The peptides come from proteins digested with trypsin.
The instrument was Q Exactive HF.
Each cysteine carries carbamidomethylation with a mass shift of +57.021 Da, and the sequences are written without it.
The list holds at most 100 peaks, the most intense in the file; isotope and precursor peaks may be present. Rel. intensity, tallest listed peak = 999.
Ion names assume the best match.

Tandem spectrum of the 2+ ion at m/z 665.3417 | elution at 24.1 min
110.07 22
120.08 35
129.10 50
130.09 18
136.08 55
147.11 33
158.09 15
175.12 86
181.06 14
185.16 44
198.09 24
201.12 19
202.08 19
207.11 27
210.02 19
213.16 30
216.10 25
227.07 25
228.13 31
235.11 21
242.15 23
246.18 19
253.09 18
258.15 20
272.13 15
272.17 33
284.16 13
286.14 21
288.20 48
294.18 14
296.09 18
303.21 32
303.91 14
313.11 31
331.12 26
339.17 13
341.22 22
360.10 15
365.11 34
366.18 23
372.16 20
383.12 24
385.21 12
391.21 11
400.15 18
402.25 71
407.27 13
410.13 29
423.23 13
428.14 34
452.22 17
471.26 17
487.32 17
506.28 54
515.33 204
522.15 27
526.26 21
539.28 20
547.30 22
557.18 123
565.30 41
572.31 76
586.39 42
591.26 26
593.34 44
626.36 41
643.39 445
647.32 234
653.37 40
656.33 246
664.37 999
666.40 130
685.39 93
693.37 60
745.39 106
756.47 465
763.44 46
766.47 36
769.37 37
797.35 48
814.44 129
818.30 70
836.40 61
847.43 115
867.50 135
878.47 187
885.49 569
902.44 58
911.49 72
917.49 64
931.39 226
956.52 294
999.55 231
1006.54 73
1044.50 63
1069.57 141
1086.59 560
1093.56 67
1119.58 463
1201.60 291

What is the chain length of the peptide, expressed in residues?
The peptide is 11 residues long.

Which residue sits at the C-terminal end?
Residue: arginine (R).

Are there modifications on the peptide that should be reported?
No modification to report.

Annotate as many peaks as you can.
175.12 is y1 +R; 288.20 is y2 +L; 402.25 is y3 +N; 515.33 is y4 +L; 643.39 is y5 +Q; 756.47 is y6 +L; 1086.59 is y9 +SNE; 1201.60 is y10 +D; 331.12 is b3 +QDS; 158.09 is y1-NH3; 385.21 is y3-NH3; 626.36 is y5-NH3; 867.50 is y7-H2O; 1069.57 is y9-NH3; 227.07 is b2-NH3; 313.11 is b3-H2O; 428.14 is b4-NH3; 557.18 is b5-NH3; 797.35 is b7-H2O; 216.10 is a2; 656.33 is precursor-H2O 2+; 202.08 is internal SN; 228.13 is internal LN; 242.15 is internal LQ; 341.22 is internal LNL

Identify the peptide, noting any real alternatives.
1. QDSNELQLNLR (99%)

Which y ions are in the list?
y1, y2, y3, y4, y5, y6, y9 and y10.